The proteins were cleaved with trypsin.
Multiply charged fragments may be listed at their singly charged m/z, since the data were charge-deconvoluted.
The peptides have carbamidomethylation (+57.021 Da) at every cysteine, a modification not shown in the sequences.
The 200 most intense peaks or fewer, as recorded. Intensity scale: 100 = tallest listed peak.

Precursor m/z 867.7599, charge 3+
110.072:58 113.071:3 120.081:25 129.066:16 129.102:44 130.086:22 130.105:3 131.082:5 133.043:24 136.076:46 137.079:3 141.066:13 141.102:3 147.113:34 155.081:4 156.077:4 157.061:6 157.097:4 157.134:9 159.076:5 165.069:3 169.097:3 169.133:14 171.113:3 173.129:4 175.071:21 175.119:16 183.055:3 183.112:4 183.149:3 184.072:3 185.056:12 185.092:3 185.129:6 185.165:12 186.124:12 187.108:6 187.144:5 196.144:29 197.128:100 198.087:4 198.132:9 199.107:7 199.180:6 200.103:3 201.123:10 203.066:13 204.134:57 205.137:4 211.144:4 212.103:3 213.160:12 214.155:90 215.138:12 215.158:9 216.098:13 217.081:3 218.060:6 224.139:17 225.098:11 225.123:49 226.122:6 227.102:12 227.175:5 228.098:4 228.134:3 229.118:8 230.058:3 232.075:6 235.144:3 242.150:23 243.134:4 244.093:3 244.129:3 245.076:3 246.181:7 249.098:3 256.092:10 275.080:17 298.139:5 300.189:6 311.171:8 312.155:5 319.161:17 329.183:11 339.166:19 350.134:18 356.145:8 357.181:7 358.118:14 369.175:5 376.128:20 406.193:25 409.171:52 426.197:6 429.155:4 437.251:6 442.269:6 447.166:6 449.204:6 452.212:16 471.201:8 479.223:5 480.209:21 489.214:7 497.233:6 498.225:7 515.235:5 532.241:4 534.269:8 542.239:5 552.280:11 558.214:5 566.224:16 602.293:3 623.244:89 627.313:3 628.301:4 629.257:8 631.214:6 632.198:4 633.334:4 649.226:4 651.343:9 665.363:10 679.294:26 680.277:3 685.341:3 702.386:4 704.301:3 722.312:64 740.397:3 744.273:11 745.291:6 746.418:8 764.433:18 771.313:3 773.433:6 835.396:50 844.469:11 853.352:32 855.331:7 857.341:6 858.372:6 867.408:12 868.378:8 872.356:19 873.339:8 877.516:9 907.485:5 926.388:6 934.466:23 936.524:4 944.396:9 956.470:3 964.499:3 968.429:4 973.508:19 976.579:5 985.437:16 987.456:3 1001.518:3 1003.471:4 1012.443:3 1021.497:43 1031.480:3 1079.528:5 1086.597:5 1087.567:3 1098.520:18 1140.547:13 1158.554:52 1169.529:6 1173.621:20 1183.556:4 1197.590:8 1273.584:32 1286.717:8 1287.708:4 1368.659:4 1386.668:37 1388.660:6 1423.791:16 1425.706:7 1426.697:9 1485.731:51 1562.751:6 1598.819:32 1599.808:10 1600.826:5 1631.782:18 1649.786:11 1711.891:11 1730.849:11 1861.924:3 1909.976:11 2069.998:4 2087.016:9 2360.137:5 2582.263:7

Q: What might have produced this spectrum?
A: {"QLDSACNTIIVLDHSVIVGCSDGK": "99%"}

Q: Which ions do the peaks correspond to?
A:
110.072: H immonium
129.102: y1-18
130.086: y1-17
130.105: y1-18 M+1
131.082: SA-28 internal
133.043: C(cam) immonium
141.066: SA-18 internal
147.113: y1
157.097: VG internal
159.076: SA internal
175.071: DS-28 internal
185.056: DS-18 internal
185.165: IV-28 internal
186.124: y2-18
187.108: y2-17
187.144: TI-28 internal
197.128: TI-18 internal
198.087: NT-18 internal
198.132: TI-18 internal M+1
199.180: II-28 internal
201.123: LD-28 internal
203.066: DS internal
204.134: y2
205.137: y2 M+1
213.160: IV internal
214.155: a2
215.138: TI internal
215.158: a2 M+1
216.098: NT internal
218.060: GC internal
224.139: b2-18
225.098: HS internal
225.123: b2-17
227.175: II internal
229.118: LD internal
232.075: AC internal
242.150: b2
275.080: CN internal
319.161: y3
329.183: a3
339.166: b3-18
358.118: CNT-18 internal
376.128: CNT internal
406.193: y4
426.197: b4-18
437.251: HSVI internal
447.166: ACNT internal
489.214: CNTI internal
497.233: b5-18
566.224: y5
623.244: y6
704.301: y7-18
722.312: y7
771.313: b7-18
835.396: y8
872.356: b8-18
873.339: b8-17
934.466: y9
985.437: b9-18
1021.497: y10
1079.528: y20^2
1098.520: b10-18
1140.547: y11-18
1158.554: y11
1197.590: b11-18
1273.584: y12
1368.659: y13-18
1386.668: y13
1425.706: b13-18
1426.697: b13-17
1485.731: y14
1562.751: b14-18
1598.819: y15
1649.786: b15-18
1711.891: y16
1909.976: y18-17
2069.998: y19-17
2087.016: y19
2360.137: y22

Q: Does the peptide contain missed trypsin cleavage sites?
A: It has none.

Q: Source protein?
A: Proteasomal ATPase-associated factor 1 (LOC118277342, A0A9R0DFY8, Spodoptera frugiperda), residues 271 to 294.

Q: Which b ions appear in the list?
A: b2.